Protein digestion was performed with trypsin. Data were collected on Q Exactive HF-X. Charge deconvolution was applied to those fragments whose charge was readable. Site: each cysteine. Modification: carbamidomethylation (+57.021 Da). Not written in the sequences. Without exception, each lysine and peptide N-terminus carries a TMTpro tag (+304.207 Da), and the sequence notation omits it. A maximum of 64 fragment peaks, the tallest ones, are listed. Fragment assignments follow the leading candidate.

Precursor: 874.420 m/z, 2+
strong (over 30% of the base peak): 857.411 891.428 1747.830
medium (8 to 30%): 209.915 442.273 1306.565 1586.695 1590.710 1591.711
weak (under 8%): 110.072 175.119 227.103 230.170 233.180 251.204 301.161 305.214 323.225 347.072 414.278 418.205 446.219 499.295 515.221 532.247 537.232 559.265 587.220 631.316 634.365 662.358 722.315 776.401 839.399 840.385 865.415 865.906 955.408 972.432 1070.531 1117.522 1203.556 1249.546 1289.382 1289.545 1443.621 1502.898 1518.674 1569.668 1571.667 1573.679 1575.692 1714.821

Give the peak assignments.
m/z 175.119: y1
m/z 418.205: y3
m/z 532.247: y4
m/z 631.316: y5
m/z 857.411: y7
m/z 972.432: y8
m/z 1249.546: y10
m/z 1306.565: y11
m/z 442.273: b1
m/z 499.295: b2
m/z 662.358: b3
m/z 776.401: b4
m/z 891.428: b5
m/z 1117.522: b7
m/z 559.265: b7++
m/z 515.221: y4-NH3
m/z 839.399: y7-H2O
m/z 840.385: y7-NH3
m/z 955.408: y8-NH3
m/z 1289.545: y11-NH3
m/z 414.278: a1
m/z 634.365: a3
m/z 865.415: precursor-H2O++
m/z 865.906: precursor-NH3++
m/z 1747.830: precursor
m/z 227.103: internal-PE
m/z 110.072: immonium H
m/z 305.214: whole tag

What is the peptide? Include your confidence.
HGYNDPEVNNER
ID confidence: very high
Also possible: none

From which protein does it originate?
Ankyrin repeat and SOCS box protein 2 (ASB2, A0A9F2R5N0), residues 523 to 534.

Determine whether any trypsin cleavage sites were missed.
Zero.